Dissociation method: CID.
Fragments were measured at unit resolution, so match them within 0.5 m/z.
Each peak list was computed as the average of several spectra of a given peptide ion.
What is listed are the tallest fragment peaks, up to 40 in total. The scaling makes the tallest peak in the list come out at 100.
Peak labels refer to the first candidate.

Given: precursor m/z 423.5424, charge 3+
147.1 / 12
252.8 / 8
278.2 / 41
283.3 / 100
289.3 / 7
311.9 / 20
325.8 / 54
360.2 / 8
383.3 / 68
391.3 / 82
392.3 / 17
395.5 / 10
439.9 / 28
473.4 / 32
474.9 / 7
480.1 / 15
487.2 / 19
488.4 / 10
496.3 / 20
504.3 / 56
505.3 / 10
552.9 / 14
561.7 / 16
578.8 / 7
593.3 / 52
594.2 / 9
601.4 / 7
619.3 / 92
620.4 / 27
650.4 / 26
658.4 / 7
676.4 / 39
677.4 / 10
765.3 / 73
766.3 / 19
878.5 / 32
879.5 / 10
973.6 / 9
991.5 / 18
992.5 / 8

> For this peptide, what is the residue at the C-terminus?
Lysine (K)

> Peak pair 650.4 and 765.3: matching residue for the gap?
It works out to 114.9, which fits aspartate (D) (residue mass 115.0).

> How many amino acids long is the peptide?
11 residues long.

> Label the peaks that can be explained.
147.1 is y_1 +K, 278.2 is y_2 +M, 391.3 is y_3 +L, 504.3 is y_4 +L, 252.8 is y_4(2+), 619.3 is y_5 +D, 676.4 is y_6 +G, 395.5 is y_7(2+) +L, 480.1 is b_4, 593.3 is b_5 +L, 650.4 is b_6 +G, 325.8 is b_6(2+), 765.3 is b_7 +D, 383.3 is b_7(2+), 878.5 is b_8 +L, 439.9 is b_8(2+), 991.5 is b_9 +L, 496.3 is b_9(2+), 561.7 is b_10(2+) +M, 601.4 is y_5-H2O, 658.4 is y_6-H2O, 552.9 is b_10-H2O(2+), 487.2 is b_9-H2O(2+) or y_4-NH3, 392.3 is y_3 isotope, 505.3 is y_4 isotope, 594.2 is b_5 isotope, 620.4 is y_5 isotope, 677.4 is y_6 isotope, 766.3 is b_7 isotope, 879.5 is b_8 isotope, 992.5 is b_9 isotope

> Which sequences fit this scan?
- E(-18.01)AHC(+57.02)LGDLLMK [near certain]

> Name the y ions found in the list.
y1, y2, y3, y4, y5, y6 and y7.

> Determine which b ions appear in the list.
b4, b5, b6, b7, b8, b9 and b10.

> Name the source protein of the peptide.
Formyltetrahydrofolate deformylase (purU, P37051), residues 94 to 104.